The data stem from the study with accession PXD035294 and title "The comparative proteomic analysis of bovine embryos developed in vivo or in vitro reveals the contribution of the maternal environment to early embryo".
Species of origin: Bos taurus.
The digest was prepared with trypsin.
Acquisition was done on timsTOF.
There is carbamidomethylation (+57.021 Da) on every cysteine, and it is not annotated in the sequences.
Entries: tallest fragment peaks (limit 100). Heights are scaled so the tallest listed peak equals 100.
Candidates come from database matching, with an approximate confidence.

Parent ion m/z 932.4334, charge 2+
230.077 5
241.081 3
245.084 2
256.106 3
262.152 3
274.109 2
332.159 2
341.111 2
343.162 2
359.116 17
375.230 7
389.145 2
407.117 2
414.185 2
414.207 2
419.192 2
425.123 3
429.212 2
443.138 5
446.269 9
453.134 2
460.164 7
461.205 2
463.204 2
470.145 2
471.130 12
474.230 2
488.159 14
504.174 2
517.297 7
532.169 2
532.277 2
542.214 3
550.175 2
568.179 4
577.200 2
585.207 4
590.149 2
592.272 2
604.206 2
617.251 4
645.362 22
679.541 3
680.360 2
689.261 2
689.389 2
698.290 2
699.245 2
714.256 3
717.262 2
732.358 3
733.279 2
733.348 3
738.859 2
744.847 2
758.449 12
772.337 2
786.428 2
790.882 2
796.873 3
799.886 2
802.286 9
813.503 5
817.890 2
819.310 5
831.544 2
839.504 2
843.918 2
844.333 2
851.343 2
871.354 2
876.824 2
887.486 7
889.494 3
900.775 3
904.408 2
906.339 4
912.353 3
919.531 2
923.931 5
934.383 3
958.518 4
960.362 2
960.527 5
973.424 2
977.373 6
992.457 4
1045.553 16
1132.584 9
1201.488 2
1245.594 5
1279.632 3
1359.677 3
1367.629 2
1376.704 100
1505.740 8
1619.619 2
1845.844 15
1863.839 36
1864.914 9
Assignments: 262.15: y2 +SR | 375.23: y3 +L | 446.27: y4 +A | 517.30: y5 +A | 645.36: y6 +Q | 758.45: y7 +I | 887.49: y8 +E | 958.52: y9 +A | 1045.55: y10 +S | 1132.58: y11 +S | 1279.63: y12 +F | 1376.70: y13 +P | 1505.74: y14 +E | 817.89: y15++ +E | 230.08: b2 +DN | 359.12: b3 +E | 488.16: b4 +E | 585.21: b5 +P | 819.31: b7 +FS | 906.34: b8 +S | 977.37: b9 +A | 1359.68: y13-NH3 | 341.11: b3-H2O | 470.15: b4-H2O | 471.13: b4-NH3 | 568.18: b5-NH3 | 714.26: b6-H2O | 802.29: b7-NH3 | 960.36: b9-NH3 | 1201.49: b11-H2O | 460.16: a4 | 923.93: precursor-NH3++ | 332.16: internal-PFS
Peptide: DNEEPFSSAEIQAALSR
Confidence in the match: 99%
Precursor error: -6.6 ppm | Cleavages seen: 14 of 16 | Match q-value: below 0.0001